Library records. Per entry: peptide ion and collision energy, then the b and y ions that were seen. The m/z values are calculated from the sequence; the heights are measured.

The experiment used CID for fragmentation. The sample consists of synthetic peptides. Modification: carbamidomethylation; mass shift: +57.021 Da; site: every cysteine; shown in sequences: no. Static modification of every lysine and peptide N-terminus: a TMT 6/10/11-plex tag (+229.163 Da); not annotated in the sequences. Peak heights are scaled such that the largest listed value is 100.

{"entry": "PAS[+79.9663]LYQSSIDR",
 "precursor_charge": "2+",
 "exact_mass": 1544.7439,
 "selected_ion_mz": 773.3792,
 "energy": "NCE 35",
 "peaks": [[290.1459, 5, "y2"], [327.2230, 4, "b1"], [398.2601, 43, "b2"], [403.2299, 7, "y3"], [490.2620, 18, "y4"], [491.2536, 5, "y8 2+"], [565.2584, 4, "b3"], [574.7528, 6, "y9 2+"], [577.2940, 58, "y5"], [610.2714, 3, "y10 2+"], [678.3425, 61, "b4"], [705.3526, 33, "y6"], [841.4058, 24, "b5"], [868.4159, 48, "y7"], [969.4644, 34, "b6"], [981.5000, 100, "y8"], [1056.4965, 4, "b7"], [1143.5284, 26, "b8"], [1148.4983, 14, "y9"], [1219.5354, 15, "y10"], [1256.6125, 4, "b9"], [1371.6395, 84, "b10"]]}

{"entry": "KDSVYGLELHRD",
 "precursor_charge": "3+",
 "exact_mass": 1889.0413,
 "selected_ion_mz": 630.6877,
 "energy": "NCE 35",
 "peaks": [[290.1459, 2, "y2"], [294.2177, 11, "b1 2+"], [351.7312, 100, "b2 2+"], [395.2472, 23, "b3 2+"], [420.2221, 2, "y7 2+"], [427.2048, 5, "y3"], [444.7814, 26, "b4 2+"], [501.7538, 4, "y8 2+"], [526.3130, 19, "b5 2+"], [540.2889, 26, "y4"], [551.2880, 4, "y9 2+"], [554.8238, 26, "b6 2+"], [594.8040, 5, "y10 2+"], [611.3658, 30, "b7 2+"], [669.3315, 9, "y5"], [675.8871, 96, "b8 2+"], [702.4550, 5, "b2"], [732.4291, 37, "b9 2+"], [782.4155, 7, "y6"], [789.4871, 4, "b3"], [800.9586, 16, "b10 2+"], [839.4370, 23, "y7"], [888.5555, 5, "b4"], [1002.5003, 19, "y8"], [1101.5687, 5, "y9"], [1188.6007, 25, "y10"], [1303.6277, 2, "y11"], [1463.8510, 2, "b9"]]}

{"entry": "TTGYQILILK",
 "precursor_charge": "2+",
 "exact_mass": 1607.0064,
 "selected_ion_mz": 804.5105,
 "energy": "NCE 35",
 "peaks": [[331.2179, 16, "b1"], [376.2757, 60, "y1"], [432.2656, 10, "b2"], [489.2870, 100, "b3"], [602.4438, 61, "y3"], [652.3503, 32, "b4"], [715.5280, 77, "y4"], [780.4089, 76, "b5"], [828.6120, 34, "y5"], [893.4930, 72, "b6"], [956.6706, 25, "y6"], [1006.5771, 80, "b7"], [1119.6611, 79, "b8"], [1176.7554, 20, "y8"], [1232.7452, 36, "b9"], [1277.8031, 26, "y9"]]}